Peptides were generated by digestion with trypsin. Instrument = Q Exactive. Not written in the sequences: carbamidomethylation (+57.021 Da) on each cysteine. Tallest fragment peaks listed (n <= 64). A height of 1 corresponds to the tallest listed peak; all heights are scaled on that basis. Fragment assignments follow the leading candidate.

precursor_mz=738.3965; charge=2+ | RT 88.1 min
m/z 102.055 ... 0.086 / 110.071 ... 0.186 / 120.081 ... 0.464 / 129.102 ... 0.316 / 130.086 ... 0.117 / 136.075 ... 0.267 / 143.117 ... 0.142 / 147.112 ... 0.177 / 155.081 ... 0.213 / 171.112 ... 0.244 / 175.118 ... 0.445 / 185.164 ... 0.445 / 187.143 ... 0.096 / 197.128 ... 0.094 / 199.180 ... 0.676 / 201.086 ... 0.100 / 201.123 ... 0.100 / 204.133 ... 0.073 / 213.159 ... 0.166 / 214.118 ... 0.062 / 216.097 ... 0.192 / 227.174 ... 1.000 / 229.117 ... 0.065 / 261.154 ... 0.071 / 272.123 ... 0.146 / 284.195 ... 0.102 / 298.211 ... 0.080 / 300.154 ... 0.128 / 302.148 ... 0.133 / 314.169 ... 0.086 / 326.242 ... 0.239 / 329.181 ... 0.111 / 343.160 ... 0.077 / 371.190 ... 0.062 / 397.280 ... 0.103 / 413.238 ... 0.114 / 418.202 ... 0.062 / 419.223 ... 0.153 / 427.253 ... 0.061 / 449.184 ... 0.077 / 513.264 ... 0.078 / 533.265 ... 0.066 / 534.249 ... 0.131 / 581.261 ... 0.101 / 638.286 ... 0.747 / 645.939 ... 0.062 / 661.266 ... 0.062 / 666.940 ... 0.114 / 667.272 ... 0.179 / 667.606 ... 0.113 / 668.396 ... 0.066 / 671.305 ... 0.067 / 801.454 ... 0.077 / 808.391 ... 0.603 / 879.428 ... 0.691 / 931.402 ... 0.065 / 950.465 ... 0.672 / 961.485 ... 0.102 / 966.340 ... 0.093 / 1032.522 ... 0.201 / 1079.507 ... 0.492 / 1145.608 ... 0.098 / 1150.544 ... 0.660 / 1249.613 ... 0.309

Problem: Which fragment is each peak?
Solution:
| m/z | ion |
|---|---|
| 102.06 | Imm-E |
| 136.08 | Imm-Y |
| 143.12 | int. VA-CO |
| 171.11 | int. VA |
| 175.12 | y1+ |
| 185.16 | int. LV-CO |
| 199.18 | a2+ |
| 201.09 | int. AE |
| 213.16 | int. LV |
| 214.12 | int. AAA |
| 227.17 | b2+ |
| 272.12 | int. AEA |
| 284.20 | int. LVA |
| 300.15 | int. VAE |
| 326.24 | b3+ |
| 343.16 | int. AEAA |
| 371.19 | int. VAEA |
| 397.28 | b4+ |
| 413.24 | int. LVAE |
| 418.20 | y3+ |
| 581.26 | y4+ |
| 638.29 | y5+ |
| 668.40 | b7+ |
| 808.39 | y7+ |
| 879.43 | y8+ |
| 950.47 | y9+ |
| 1079.51 | y10+ |
| 1150.54 | y11+ |
| 1249.61 | y12+ |

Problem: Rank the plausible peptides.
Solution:
1) LLVAEAAAVGYQDR (99%)